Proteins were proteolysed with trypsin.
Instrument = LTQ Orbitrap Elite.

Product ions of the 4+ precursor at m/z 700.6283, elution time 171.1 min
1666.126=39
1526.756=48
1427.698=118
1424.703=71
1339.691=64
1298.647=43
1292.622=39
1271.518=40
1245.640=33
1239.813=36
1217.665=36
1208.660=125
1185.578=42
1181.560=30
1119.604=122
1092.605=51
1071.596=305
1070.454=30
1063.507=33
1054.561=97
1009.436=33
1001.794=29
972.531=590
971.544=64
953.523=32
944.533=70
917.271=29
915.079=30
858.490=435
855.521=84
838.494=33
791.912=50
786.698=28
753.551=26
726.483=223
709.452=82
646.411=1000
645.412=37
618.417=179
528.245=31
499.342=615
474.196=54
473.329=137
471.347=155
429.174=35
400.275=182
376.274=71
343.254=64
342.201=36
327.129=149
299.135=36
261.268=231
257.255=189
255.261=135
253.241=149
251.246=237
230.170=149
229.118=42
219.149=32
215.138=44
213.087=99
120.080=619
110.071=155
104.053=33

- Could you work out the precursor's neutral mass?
  2798.484 Da. Working: subtract the proton mass 1.00728 from the m/z, then multiply by 4.

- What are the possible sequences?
  (+229.16)-IGVFPDNFVELMHTDEPRPK(+229.16)
Certainty: 99%

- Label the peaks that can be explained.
  104.053 is imm M, 110.071 is imm H, 120.080 is imm F, 213.087 is int. PD, 229.118 is int. VE, 230.170 is cleaved tag, 327.129 is int. PDN, 342.201 is int. VEL, 343.254 is b1, 376.274 is y1, 400.275 is b2, 471.347 is a3, 473.329 is y2, 474.196 is int. FPDN, 499.342 is b3, 618.417 is a4, 646.411 is b4, 709.452 is y4-NH3, 726.483 is y4, 838.494 is y5-NH3, 855.521 is y5, 858.490 is b6, 944.533 is a7, 953.523 is y6-NH3, 972.531 is b7, 1054.561 is y7-NH3, 1071.596 is y7, 1119.604 is b8, 1208.660 is y8, 1339.691 is y9

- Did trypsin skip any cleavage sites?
  No.

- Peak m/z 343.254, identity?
  m/z 343.254 is due to b1, that is, the first residue (I), charge 1+.